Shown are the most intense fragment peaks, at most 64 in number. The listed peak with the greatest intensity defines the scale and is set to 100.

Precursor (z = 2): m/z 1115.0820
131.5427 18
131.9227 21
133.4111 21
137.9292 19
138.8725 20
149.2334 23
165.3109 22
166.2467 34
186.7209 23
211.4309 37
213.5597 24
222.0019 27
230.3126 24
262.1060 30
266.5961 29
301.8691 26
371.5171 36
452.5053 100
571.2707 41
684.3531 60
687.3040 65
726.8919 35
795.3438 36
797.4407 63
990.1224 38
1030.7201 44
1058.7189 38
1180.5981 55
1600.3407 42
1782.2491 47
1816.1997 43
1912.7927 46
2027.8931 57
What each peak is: 687.3040: y6, 571.2707: b5, 684.3531: b6, 797.4407: b7
Sequences that fit:
- [Acetyl]-AQSLELLLIQFLMPDNDAR 0.60

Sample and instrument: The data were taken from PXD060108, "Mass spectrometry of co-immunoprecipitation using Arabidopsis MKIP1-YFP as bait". The specimen is from Arabidopsis thaliana. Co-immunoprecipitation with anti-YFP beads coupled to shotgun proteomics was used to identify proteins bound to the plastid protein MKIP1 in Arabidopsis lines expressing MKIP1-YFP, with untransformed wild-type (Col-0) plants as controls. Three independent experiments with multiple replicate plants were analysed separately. Sample conditions: strain: Col-0; extract: anti-YFP co-immunoprecipitate. Peptides were produced with trypsin as the protease. Instrument for these spectra: Q Exactive. Multiply charged fragments may be listed at their singly charged m/z, since the data were charge-deconvoluted.